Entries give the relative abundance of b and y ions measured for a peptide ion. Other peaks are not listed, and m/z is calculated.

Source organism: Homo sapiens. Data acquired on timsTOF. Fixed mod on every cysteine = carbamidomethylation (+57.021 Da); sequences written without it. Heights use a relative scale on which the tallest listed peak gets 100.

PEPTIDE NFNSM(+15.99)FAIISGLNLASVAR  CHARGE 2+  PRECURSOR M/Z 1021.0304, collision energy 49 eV
246.156 = 66 (y2)
503.294 = 81 (y5)
616.378 = 100 (y6)
730.421 = 55 (y7)
757.297 = 86 (b6)
843.505 = 83 (y8)
1198.556 = 44 (b11)
1425.683 = 52 (b13)

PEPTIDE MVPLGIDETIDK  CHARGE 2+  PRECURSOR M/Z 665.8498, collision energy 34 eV
375.224 = 59 (y3)
441.253 = 81 (b4)
476.271 = 63 (y4)
605.314 = 59 (y5)
720.341 = 41 (y6)
726.385 = 90 (b7)
833.425 = 90 (y7)
890.447 = 62 (y8)
1003.531 = 100 (y9)
1100.583 = 54 (y10)

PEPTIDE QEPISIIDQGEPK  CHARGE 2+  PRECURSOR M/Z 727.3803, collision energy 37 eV
258.108 = 36 (b2)
373.208 = 82 (y3)
430.230 = 76 (y4)
468.245 = 100 (b4)
555.277 = 42 (b5)
558.288 = 48 (y5)
673.315 = 7 (y6)
786.399 = 62 (y7)
986.515 = 33 (y9)
1196.652 = 29 (y11)

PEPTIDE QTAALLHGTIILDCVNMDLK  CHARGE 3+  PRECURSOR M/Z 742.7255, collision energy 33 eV
506.264 = 64 (y4)
554.262 = 100 (y9++)
620.307 = 92 (y5)
667.346 = 54 (y11++)
879.406 = 48 (y7)
994.433 = 84 (y8)
1119.652 = 40 (b11)

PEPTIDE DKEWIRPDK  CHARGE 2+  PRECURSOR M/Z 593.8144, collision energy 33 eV
244.129 = 47 (b2)
359.193 = 96 (y3)
373.172 = 76 (b3)
515.294 = 65 (y4)
559.251 = 64 (b4)
628.378 = 100 (y5)
672.335 = 74 (b5)
814.457 = 62 (y6)
828.436 = 79 (b6)
925.489 = 63 (b7)
943.500 = 100 (y7)

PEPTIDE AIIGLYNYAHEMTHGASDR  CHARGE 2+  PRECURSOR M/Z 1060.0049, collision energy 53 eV
355.234 = 70 (b4)
448.215 = 58 (y4)
468.318 = 91 (b5)
505.237 = 53 (y5)
642.295 = 20 (y6)
743.343 = 100 (y7)
1116.584 = 22 (b10)
1140.485 = 12 (y10)
1374.586 = 10 (y12)
1376.667 = 48 (b12)
1477.714 = 47 (b13)
1651.692 = 46 (y14)

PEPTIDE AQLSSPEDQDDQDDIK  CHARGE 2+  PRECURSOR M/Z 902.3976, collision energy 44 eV
200.103 = 100 (b2)
313.187 = 20 (b3)
375.224 = 35 (y3)
400.219 = 48 (b4)
487.251 = 44 (b5)
490.251 = 27 (y4)
584.304 = 45 (b6)
618.309 = 34 (y5)
713.346 = 31 (b7)
848.363 = 49 (y7)
1091.449 = 34 (y9)
1220.491 = 24 (y10)
1317.544 = 6 (y11)
1404.576 = 6 (y12)
1491.608 = 35 (y13)
1604.692 = 36 (y14)

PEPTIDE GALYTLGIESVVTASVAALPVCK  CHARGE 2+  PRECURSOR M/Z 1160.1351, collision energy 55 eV
503.265 = 100 (y4)
506.261 = 77 (b5)
616.349 = 86 (y5)
619.345 = 81 (b6)
676.366 = 24 (b7)
758.423 = 41 (y7)
944.523 = 68 (y9)
1005.525 = 33 (b10)
1015.560 = 64 (y10)
1116.608 = 40 (y11)
1203.662 = 48 (b12)

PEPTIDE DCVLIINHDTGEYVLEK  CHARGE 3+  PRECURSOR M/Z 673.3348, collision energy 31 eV
276.065 = 87 (b2)
375.133 = 100 (b3)
488.308 = 38 (y4)
595.788 = 66 (y10++)
601.301 = 66 (b5)
652.810 = 65 (y11++)
709.352 = 75 (y12++)
822.436 = 74 (y14++)
837.435 = 72 (y7)
871.970 = 99 (y15++)
1238.583 = 13 (b11)
1304.612 = 53 (y11)

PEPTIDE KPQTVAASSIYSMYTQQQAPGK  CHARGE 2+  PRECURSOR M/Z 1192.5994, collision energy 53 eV
301.187 = 81 (y3)
500.283 = 100 (y5)
554.330 = 53 (b5)
696.404 = 94 (b7)
1020.511 = 62 (y9)